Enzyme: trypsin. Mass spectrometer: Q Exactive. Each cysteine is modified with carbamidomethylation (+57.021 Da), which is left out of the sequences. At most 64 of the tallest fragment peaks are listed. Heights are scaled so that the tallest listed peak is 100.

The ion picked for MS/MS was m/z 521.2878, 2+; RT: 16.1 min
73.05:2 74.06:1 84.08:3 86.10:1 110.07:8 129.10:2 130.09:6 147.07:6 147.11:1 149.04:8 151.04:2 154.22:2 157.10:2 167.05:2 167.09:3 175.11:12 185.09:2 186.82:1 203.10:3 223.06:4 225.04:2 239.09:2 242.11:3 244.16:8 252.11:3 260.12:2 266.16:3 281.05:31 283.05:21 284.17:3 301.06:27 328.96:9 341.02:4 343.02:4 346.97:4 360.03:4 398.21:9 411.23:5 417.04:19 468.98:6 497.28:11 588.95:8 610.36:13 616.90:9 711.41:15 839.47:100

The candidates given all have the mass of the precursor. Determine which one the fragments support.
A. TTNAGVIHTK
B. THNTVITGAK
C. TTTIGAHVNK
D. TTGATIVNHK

D, which is TTGATIVNHK.

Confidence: almost certain, 99%
Assignments: 147.11 is y1, 284.17 is y2, 398.21 is y3, 497.28 is y4, 610.36 is y5, 711.41 is y6, 839.47 is y8, 203.10 is b2, 260.12 is b3, 129.10 is y1-H2O, 130.09 is y1-NH3, 266.16 is y2-H2O, 411.23 is y8-H2O 2+, 185.09 is b2-H2O, 242.11 is b3-H2O, 74.06 is a1, 175.11 is a2, 252.11 is internal NH, 84.08 is K-NH3 immonium, 86.10 is L/I immonium, 110.07 is H immonium